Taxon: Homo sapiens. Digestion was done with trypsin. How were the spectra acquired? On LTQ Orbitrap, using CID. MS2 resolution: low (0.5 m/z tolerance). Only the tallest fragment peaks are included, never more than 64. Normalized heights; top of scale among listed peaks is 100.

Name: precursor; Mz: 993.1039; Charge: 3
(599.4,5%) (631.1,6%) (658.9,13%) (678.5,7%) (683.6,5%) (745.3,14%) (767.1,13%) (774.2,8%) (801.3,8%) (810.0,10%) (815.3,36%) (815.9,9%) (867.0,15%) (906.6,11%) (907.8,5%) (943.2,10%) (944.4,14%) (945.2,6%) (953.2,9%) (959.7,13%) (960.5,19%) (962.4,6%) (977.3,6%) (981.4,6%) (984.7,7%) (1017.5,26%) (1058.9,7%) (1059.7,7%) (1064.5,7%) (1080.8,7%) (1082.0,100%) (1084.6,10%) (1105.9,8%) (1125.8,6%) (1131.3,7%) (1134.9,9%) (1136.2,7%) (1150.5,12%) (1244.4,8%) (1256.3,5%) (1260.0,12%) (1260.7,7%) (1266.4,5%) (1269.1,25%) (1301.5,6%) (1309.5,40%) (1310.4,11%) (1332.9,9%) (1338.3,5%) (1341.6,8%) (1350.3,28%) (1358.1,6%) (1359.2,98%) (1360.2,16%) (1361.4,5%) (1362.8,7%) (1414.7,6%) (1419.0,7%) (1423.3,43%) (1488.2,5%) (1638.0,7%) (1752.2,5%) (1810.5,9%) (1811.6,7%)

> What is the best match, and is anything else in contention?
GGYYYYHNLETQEGGWDEPPNFVQN (99%)

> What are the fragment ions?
[(1082.0, "b18²⁺"), (1359.2, "b23²⁺"), (1423.3, "b24²⁺"), (1309.5, "b22²⁺"), (815.3, "y7"), (1350.3, "y22²⁺ or b23-H2O²⁺"), (1017.5, "b17²⁺"), (1269.1, "y21²⁺"), (867.0, "b15²⁺"), (944.4, "y8"), (745.3, "b12²⁺"), (959.7, "b16²⁺"), (767.1, "b6"), (810.0, "b13²⁺"), (1105.9, "y19²⁺"), (1131.3, "b9")]

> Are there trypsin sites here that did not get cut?
No.

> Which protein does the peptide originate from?
Ras GTPase-activating-like protein IQGAP1 (IQGAP1, P46940), residues 692 to 716.